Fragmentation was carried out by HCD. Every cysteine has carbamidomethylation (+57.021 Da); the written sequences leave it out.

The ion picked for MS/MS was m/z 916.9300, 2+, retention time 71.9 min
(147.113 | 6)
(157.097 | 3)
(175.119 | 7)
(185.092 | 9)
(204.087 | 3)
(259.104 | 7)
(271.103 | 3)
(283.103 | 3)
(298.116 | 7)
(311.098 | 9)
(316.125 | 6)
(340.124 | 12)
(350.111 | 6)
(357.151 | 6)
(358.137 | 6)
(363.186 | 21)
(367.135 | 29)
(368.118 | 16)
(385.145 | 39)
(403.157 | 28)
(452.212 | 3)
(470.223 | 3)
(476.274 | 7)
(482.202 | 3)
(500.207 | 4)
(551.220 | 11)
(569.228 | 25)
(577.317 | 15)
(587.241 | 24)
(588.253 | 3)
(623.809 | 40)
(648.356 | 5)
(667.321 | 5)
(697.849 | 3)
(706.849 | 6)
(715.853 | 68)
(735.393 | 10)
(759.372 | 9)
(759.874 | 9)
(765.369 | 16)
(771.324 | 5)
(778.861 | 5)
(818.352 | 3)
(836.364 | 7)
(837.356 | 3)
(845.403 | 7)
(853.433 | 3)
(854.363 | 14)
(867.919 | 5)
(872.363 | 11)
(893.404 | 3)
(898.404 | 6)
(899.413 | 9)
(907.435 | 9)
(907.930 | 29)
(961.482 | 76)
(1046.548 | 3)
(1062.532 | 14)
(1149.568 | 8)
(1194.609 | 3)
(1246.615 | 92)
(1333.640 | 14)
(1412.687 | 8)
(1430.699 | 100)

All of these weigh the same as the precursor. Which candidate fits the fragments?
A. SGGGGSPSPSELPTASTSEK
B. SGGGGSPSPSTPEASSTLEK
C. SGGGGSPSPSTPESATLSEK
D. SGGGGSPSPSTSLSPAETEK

Option C.

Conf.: almost certain
Peak assignments: y1 at 147.11, y3 at 363.19, y4 at 476.27, y5 at 577.32, y6 at 648.36, y7 at 735.39, y9 at 961.48, y10 at 1062.53, y11 at 1149.57, y12 at 1246.62, y12 2+ at 623.81, y13 at 1333.64, y13 2+ at 667.32, y14 at 1430.70, y14 2+ at 715.85, y15 2+ at 759.37, b4 at 259.10, b5 at 316.13, b6 at 403.16, b7 at 500.21, b8 at 587.24, b10 at 771.32, b11 at 872.36, y14-H2O at 1412.69, y14-H2O 2+ at 706.85, b5-H2O at 298.12, b6-H2O at 385.15, b7-H2O at 482.20, b8-H2O at 569.23, b11-H2O at 854.36, parent-H2O 2+ at 907.93, int SP-CO at 157.10, int SP at 185.09, int PSPST at 470.22, y15 2+ M+1 at 759.87